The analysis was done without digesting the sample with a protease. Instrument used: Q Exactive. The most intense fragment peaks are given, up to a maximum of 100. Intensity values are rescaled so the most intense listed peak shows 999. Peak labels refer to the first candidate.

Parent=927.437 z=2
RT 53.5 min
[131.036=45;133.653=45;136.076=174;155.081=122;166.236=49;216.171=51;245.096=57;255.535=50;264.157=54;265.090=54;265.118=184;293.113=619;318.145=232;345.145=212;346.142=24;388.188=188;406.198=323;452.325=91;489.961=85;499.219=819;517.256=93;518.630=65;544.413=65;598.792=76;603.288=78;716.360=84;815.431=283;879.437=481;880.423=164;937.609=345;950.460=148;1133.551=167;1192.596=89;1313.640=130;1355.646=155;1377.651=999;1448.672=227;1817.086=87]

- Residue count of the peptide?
  15 residues.

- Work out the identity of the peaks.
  {"136.076": "imm. Y", "155.081": "internal PG", "245.096": "internal PM[Oxidation]", "265.118": "a2+", "293.113": "b2+", "318.145": "internal YPG", "345.145": "y2+", "346.142": "internal PM[Oxidation]T", "388.188": "b3-H2O+", "406.198": "b3+", "499.219": "y4+", "716.360": "internal PM[Oxidation]TEKL", "1133.551": "y9+", "1192.596": "b10+", "1313.640": "y11-CH4SO+", "1355.646": "b11+", "1377.651": "y11+", "1448.672": "y12+"}

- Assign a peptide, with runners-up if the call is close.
  EYIAPM[Oxidation]TEKLYPGYY
Confidence in the match: 0.99

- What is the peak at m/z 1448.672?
  The signal at m/z 1448.672 corresponds to y12+, namely the last 12 residues (APMTEKLYPGYY), charge 1+.

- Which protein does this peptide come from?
  Procollagen-lysine,2-oxoglutarate 5-dioxygenase 1 (PLOD1, Q02809), residues 618 to 632.

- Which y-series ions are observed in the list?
  y2, y4, y9, y11 and y12.

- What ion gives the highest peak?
  mz=1377.651; ion=y11+; description=the last 11 residues (PMTEKLYPGYY), charge 1+